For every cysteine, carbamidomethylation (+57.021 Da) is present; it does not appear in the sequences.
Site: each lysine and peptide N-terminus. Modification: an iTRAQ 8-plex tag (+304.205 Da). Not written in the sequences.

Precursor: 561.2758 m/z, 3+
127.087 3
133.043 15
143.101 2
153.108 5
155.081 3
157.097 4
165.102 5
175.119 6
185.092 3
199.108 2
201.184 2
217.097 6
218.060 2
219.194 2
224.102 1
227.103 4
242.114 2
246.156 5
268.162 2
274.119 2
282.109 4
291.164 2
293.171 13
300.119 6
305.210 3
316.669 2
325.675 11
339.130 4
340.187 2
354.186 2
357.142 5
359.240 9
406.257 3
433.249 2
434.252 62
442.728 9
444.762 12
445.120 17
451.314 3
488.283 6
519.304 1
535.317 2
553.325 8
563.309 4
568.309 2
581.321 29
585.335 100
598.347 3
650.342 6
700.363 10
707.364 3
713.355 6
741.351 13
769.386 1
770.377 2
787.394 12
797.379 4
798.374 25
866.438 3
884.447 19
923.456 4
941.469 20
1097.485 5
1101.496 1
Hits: {"EFCGPSDPEIAR": "99%"}
Modified residues: only the fixed ones | Intensity explained: 81% | Backbone bonds with an ion: 11 of 11 | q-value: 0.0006 | Residues the ladder does not order: none
Explained peaks: int GP-CO (127.087), C(cam) immonium (133.043), int GP (155.081), int PS-CO (157.097), y1 (175.119), int PS (185.092), int PE-CO (199.108), int CG (218.060), int GPS-H2O (224.102), int PE (227.103), int GPS (242.114), y2 (246.156), int PSD-H2O (282.109), y5²⁺ (293.171), int PSD (300.119), tag ion (305.210), int PEI (340.187), int GPSD (357.142), y3 (359.240), a1 (406.257), b1 (434.252), y8²⁺ (442.728), y4 (488.283), a2 (553.325), b2-H2O (563.309), y5-NH3 (568.309), b2 (581.321), y5 (585.335), y6 (700.363), a3 (713.355), b3 (741.351), y7-H2O (769.386), a4 (770.377), y7 (787.394), b4 (798.374), y8-H2O (866.438), y8 (884.447), y9-H2O (923.456), y9 (941.469), b7 (1097.485), y10 (1101.496)

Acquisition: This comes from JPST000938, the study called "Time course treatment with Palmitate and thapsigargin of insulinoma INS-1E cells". The sample under study is from Rattus rattus. Recorded for this sample: material: INS-1E insulinoma cells; strain: INS-1E. Proteolysis: trypsin. Fragmentation by HCD; spectra measured on LTQ Orbitrap Velos.